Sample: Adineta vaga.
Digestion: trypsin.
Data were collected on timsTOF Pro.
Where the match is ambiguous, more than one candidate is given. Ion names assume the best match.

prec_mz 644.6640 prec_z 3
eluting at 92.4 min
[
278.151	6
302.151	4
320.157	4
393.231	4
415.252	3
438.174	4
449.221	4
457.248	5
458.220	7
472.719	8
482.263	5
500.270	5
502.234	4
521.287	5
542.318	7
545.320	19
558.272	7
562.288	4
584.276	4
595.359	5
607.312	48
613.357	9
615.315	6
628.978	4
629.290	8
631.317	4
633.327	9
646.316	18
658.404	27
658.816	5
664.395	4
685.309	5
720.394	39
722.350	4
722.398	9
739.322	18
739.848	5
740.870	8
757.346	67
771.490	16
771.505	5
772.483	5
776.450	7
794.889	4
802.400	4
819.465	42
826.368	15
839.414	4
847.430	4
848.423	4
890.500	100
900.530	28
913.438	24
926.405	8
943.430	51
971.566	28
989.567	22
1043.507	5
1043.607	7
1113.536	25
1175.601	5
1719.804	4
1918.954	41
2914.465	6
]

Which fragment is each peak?
| m/z | ion |
|---|---|
| 278.151 | y2+ |
| 607.312 | y5+ |
| 720.394 | y6+ |
| 819.465 | y7+ |
| 890.500 | y8+ |
| 989.567 | y9+ |
| 457.248 | b4+ |
| 629.290 | b6+ |
| 757.346 | b7+ |
| 943.430 | b8+ |
| 1113.536 | b10+ |
| 971.566 | y9-H2O+ |
| 926.405 | b8-NH3+ |

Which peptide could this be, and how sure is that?
#1 KDNVGDQWVAVISEIMK [0.90]

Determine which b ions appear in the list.
b4, b6, b7, b8 and b10.